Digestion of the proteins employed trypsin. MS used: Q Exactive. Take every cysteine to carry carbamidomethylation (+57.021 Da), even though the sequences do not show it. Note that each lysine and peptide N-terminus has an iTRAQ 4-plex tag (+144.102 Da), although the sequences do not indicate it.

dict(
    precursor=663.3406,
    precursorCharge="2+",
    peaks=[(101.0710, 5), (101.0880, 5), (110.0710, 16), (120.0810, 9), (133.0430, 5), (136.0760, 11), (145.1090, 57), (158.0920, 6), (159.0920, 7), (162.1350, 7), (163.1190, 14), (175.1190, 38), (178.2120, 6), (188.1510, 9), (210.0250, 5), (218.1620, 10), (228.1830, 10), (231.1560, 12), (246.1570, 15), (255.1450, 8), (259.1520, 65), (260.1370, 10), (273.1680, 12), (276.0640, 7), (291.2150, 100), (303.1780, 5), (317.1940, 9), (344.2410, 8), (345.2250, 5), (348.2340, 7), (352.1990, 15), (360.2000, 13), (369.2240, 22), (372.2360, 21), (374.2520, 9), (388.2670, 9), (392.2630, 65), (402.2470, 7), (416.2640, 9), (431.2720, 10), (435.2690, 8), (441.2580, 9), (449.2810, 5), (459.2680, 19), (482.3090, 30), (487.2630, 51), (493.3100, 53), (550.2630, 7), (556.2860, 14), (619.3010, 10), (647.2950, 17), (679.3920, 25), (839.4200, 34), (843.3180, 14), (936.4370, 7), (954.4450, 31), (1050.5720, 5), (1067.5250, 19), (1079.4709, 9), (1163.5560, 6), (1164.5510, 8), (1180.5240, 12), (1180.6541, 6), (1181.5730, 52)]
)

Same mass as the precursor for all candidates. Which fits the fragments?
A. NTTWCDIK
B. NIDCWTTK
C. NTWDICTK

B, namely NIDCWTTK. Per candidate, the matched b and y ions number 4 for A, 11 for B and 5 for C.

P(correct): 99%
Fragment annotation: 291.2150 [y_1 +K]; 392.2630 [y_2 +T]; 493.3100 [y_3 +T]; 679.3920 [y_4 +W]; 839.4200 [y_5 +C]; 954.4450 [y_6 +D]; 1067.5250 [y_7 +I]; 259.1520 [b_1 +N]; 372.2360 [b_2 +I]; 487.2630 [b_3 +D]; 647.2950 [b_4 +C]; 374.2520 [y_2-18]; 936.4370 [y_6-18]; 231.1560 [a_1]; 344.2410 [a_2]; 459.2680 [a_3]; 619.3010 [a_4]; 276.0640 [DC internal]; 133.0430 [imm. C(cam)]; 159.0920 [imm. W]; 145.1090 [intact tag]